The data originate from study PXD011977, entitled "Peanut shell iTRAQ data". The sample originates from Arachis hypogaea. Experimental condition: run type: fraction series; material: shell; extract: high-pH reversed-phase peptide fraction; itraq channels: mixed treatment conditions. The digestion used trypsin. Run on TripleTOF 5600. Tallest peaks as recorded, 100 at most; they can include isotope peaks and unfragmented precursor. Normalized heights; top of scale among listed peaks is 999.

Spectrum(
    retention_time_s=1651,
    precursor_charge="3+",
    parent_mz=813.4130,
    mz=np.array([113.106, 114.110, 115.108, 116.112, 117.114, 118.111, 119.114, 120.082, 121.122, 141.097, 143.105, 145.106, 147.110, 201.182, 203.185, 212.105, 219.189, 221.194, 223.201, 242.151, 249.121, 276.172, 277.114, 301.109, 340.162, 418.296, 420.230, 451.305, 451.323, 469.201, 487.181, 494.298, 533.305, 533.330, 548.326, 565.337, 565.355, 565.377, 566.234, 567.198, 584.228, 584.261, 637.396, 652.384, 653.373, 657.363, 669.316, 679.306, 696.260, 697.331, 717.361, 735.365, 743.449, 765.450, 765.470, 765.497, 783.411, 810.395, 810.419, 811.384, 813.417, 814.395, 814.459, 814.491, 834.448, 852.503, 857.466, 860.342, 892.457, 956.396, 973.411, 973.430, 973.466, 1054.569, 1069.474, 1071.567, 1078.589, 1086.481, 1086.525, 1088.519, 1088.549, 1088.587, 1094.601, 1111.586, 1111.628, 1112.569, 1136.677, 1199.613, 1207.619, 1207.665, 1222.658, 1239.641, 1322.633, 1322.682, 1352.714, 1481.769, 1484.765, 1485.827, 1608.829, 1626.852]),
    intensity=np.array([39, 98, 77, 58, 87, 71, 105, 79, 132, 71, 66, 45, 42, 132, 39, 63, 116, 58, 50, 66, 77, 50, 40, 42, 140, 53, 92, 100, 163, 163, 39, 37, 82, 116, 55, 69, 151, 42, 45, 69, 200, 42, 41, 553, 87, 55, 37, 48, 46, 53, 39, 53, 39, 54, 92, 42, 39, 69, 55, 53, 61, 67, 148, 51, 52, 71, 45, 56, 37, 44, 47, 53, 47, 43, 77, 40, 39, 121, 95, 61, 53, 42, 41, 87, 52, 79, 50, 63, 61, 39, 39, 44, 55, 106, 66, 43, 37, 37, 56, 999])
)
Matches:
1. FEPNQEDLILQGDSSISNK(itraq8), almost certain
Mods: an iTRAQ 8-plex tag on K19 | Chemical formula: C98[13C]7H168N27[15N]O38 | Theoretical neutral mass: 2437.2280 Da | Bond coverage: 12 of 18 | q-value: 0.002
Peaks accounted for: 113.106 is reporter ion, 114.110 is reporter ion, 115.108 is reporter ion, 116.112 is reporter ion, 117.114 is reporter ion, 118.111 is reporter ion, 119.114 is reporter ion, 121.122 is reporter ion, 249.121 is a2, 277.114 is b2, 340.162 is int(PNQ), 451.323 is y1, 469.201 is int(EPNQ), 548.326 is y2-17, 565.355 is y2, 584.228 is int(PNQED), 652.384 is y3, 765.470 is y4, 813.417 is p^3+, 852.503 is y5, 860.342 is b7, 956.396 is b8-17, 973.430 is b8, 1054.569 is y7, 1069.474 is b9-17, 1086.525 is b9, 1111.586 is y8, 1199.613 is b10, 1239.641 is y9, 1352.714 is y10